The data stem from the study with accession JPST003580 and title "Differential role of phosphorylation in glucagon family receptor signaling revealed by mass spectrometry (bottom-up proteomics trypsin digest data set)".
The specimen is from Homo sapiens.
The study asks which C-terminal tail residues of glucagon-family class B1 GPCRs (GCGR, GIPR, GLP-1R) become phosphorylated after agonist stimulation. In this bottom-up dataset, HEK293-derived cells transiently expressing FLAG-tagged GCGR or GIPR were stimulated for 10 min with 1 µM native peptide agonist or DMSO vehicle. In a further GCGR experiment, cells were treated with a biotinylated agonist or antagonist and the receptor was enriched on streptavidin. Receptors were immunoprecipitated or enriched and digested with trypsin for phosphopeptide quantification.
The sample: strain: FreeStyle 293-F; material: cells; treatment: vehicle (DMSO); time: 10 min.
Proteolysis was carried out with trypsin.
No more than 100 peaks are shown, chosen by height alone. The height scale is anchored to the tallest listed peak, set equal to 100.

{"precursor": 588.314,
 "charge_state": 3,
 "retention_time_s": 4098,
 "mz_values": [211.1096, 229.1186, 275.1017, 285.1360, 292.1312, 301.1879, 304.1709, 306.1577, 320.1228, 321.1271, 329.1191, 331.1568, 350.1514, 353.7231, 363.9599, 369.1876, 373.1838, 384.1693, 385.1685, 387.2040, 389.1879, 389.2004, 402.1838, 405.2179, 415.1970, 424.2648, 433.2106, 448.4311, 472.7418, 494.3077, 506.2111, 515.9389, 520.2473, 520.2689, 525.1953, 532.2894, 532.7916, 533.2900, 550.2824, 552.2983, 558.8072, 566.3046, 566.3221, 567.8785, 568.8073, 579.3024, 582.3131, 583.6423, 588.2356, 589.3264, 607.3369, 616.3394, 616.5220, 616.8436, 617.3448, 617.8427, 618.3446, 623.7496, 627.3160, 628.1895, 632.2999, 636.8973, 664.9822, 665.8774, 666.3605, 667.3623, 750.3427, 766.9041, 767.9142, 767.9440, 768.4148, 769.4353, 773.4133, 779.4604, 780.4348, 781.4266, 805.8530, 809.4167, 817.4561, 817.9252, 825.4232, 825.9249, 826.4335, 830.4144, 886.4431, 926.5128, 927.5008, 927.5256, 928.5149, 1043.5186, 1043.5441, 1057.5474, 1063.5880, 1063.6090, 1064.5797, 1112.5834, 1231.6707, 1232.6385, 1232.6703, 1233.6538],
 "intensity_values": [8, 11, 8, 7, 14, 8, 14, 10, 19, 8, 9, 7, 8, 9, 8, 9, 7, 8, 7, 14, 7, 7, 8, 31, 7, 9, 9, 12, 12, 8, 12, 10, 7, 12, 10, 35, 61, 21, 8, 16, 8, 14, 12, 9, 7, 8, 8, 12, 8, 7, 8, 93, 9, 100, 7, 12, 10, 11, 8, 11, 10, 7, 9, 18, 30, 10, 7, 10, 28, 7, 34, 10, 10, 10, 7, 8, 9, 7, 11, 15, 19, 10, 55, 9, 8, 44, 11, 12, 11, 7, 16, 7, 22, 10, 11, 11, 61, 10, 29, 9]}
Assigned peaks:
| m/z | ion |
|---|---|
| 616.8436 | y10²⁺ 13C |
| 616.3394 | y10²⁺ |
| 1231.6707 | y10 |
| 926.5128 | y7 |
| 532.2894 | y8²⁺ |
| 768.4148 | y13²⁺ 13C |
| 405.2179 | a4 |
| 666.3605 | y5 |
| 1232.6703 | y10 13C |
| 767.9142 | y13²⁺ |
| 1063.5880 | y8 |
| 320.1228 | int DGF |
| 825.4232 | y14²⁺ |
| 665.8774 | y11²⁺ |
| 229.1186 | b2 |
| 779.4604 | y6 |
| 306.1577 | int PAH |
| 667.3623 | y5 13C |
| 825.9249 | y14²⁺ 13C |
| 433.2106 | b4 |
| 211.1096 | b2-H2O |
| 321.1271 | int DGF 13C |
| 582.3131 | p-H2O³⁺ |
| 568.8073 | b11-H2O²⁺ |
| 415.1970 | b4-H2O |
| 617.3448 | y10²⁺ 13C2 |
ID: LDGFVPAHFLGWYLK
Conf.: firm
Formula: C89H123N19O19
Monoisotopic mass: 1761.9243 Da
Protein match: Phosphatidylserine synthase 2 (PTDSS2, Q9BVG9)
Location: 193-207
Taxon: Homo sapiens
Measured neutral mass: 1761.920 Da
Stretches of unproven order: G3-F4, P6-A7, G11-K15